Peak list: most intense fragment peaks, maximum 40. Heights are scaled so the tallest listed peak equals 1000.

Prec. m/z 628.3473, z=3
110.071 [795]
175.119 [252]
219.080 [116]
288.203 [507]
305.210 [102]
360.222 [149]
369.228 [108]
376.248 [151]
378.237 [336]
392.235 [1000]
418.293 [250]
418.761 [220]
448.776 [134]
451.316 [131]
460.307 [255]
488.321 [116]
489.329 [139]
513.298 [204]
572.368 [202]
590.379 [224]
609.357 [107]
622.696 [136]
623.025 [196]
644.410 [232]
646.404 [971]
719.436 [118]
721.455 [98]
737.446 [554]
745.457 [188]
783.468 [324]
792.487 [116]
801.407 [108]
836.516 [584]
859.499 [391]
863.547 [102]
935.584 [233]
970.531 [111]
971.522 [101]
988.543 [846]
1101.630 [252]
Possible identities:
- [+304.2054]-ALTFVVM[+15.9949]ATPEDLR [almost certain]
Share of listed intensity explained: 28%
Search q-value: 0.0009
Protein: biotin carboxylase (PTTT1_LOCUS32699, A0A8J9T785)
Residues: 71-84
Organism: Phaeodactylum tricornutum
Neutral mass: 1882.020 Da
Identified fragments: 175.119: y1; 288.203: y2; 305.210: cleaved tag; 376.248: b1; 489.329: b2; 572.368: b3-18; 590.379: b3; 719.436: b4-18; 737.446: b4; 801.407: y7; 836.516: b5; 935.584: b6

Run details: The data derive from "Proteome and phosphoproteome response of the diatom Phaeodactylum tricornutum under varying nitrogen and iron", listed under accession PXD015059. organism=Phaeodactylum tricornutum. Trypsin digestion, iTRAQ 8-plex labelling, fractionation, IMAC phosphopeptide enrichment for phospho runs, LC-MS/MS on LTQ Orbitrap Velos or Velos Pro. Sample details: material: cells. Enzyme used for proteolysis: trypsin. Instrument for these spectra: LTQ Orbitrap Velos.